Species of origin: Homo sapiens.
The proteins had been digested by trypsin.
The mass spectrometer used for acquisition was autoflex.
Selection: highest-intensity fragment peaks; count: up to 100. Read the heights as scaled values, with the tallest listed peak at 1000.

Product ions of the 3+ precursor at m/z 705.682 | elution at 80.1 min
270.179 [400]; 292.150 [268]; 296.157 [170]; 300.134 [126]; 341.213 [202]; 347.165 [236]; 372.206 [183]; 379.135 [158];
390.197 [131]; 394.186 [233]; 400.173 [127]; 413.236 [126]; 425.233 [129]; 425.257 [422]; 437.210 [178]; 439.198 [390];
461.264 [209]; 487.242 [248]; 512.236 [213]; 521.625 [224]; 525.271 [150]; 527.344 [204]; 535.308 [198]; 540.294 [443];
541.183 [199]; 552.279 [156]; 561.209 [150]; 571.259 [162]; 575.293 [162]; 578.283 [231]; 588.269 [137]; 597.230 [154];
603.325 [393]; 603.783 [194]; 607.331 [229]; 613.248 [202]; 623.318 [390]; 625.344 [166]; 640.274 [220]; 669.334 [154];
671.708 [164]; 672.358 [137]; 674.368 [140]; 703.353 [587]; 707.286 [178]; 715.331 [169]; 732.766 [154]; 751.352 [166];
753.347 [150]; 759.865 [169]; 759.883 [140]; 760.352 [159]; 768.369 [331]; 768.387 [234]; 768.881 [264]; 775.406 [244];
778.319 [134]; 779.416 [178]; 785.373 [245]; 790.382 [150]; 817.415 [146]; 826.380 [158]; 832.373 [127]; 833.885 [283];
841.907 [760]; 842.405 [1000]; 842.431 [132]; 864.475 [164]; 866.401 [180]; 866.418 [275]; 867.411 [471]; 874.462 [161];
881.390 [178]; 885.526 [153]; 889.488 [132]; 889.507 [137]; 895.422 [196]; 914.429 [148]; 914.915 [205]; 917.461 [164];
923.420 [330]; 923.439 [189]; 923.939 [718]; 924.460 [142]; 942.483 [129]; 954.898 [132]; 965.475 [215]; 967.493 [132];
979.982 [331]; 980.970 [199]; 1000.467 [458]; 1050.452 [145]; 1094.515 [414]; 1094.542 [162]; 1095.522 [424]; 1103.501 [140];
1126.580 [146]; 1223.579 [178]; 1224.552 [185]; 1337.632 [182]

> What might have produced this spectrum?
GVIYFQAIEEVYYDHLR [near certain]

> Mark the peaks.
425.26	y3 +HLR
540.29	y4 +D
703.35	y5 +Y
866.42	y6 +Y
965.48	y7 +V
1094.52	y8 +E
1223.58	y9 +E
768.39	y12²⁺ +QAI
841.91	y13²⁺ +F
923.44	y14²⁺ +Y
979.98	y15²⁺ +I
270.18	b3 +GVI
779.42	b7
914.43	b15²⁺
603.78	y9-NH3²⁺
759.87	y12-NH3²⁺
914.92	y14-NH3²⁺
439.20	YFQ internal
552.28	IYFQ internal
842.41	y13²⁺ 13C
1095.52	y8 13C

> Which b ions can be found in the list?
b3, b7 and b15.

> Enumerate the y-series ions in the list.
y3, y4, y5, y6, y7, y8, y9, y12, y13, y14 and y15.